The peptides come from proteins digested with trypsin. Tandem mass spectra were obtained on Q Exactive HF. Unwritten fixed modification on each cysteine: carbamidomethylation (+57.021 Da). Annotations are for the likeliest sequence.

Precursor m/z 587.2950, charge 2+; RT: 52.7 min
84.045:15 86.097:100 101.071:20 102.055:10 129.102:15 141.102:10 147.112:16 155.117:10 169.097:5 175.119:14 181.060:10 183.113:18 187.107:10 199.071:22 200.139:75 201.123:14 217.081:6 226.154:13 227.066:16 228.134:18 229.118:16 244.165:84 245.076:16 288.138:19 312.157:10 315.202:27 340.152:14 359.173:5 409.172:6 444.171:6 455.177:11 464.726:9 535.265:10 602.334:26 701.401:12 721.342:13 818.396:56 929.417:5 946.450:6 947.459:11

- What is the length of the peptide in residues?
  Peptide length = 9 residues.

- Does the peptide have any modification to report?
  No reportable modification.

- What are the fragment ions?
  y1 +R (175.119), y4 +CIS (535.265), y5 +W (721.342), y6 +P (818.396), y7 +Q (946.450), b2 +NI (228.134), y7-H2O²⁺ (464.726), a2 (200.139), PWC internal (444.171), imm(Q-NH3) (84.045), imm(L/I) (86.097), imm(Q) (101.071)

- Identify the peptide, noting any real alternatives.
  NIQPWCISR (high)